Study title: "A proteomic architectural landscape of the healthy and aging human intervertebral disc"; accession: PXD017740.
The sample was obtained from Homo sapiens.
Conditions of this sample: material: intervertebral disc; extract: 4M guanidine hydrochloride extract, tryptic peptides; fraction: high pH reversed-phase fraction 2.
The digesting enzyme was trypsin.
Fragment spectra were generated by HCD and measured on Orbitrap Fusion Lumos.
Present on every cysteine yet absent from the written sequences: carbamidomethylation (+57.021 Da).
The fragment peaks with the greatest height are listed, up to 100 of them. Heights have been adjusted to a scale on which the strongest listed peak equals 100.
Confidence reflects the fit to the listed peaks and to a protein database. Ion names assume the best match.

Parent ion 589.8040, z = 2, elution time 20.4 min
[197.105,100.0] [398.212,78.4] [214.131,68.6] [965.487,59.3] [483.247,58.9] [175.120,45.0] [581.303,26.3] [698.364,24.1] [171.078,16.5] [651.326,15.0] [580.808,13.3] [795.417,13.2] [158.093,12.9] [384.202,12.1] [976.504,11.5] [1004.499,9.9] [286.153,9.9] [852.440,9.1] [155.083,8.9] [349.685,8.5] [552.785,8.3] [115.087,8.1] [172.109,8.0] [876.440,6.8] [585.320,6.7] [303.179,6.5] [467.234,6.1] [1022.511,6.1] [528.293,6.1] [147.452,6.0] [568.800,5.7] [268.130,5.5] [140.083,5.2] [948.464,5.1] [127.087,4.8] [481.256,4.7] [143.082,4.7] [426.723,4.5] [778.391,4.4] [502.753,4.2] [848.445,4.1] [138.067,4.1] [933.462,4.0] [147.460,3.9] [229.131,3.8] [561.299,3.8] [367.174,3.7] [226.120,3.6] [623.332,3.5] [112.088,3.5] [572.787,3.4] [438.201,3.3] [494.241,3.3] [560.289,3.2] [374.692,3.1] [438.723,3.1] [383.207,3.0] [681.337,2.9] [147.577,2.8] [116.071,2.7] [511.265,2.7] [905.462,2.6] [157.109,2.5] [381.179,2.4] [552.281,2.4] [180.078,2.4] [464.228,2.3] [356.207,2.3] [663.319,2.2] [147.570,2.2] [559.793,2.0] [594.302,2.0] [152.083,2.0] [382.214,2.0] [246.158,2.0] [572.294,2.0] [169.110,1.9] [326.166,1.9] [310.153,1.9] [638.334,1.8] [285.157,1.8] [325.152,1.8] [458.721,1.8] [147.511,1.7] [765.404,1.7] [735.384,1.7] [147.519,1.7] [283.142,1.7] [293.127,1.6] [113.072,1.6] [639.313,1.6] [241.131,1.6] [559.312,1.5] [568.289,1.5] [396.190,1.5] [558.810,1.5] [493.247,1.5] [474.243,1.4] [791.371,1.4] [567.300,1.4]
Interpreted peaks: 112.09 = immonium R-NH3, 127.09 = internal GP-CO, 155.08 = internal GP, 157.11 = y1-H2O, 158.09 = y1-NH3, 175.12 = y1, 197.11 = b2-NH3, 214.13 = b2, 226.12 = internal PQ, 229.13 = y2-NH3, 246.16 = y2, 283.14 = internal GPQ, 286.15 = y3-NH3, 303.18 = y3, 326.17 = b7++, 374.69 = b8++, 381.18 = internal EGPP, 438.72 = b9++, 458.72 = b10-NH3++, 467.23 = b10++, 474.24 = y10-H2O++, 483.25 = y10++, 494.24 = b11-NH3++, 502.75 = b11++, 511.27 = y5-NH3, 528.29 = y5, 552.79 = y11-NH3++, 561.30 = y11++, 568.29 = y6-NH3, 580.81 = prec-H2O++, 585.32 = y6, 594.30 = b6, 623.33 = a7, 651.33 = b7, 848.45 = a9, 876.44 = b9, 905.46 = a10, 933.46 = b10, 948.46 = y10-NH3, 965.49 = y10, 976.50 = a11, 1004.50 = b11
ID: GREGPPGPQGAR 0.60 or GERGPPGPQGAR 0.15
Two adjacent residues could be the other way round.
Precursor neutral mass: 1177.593 Da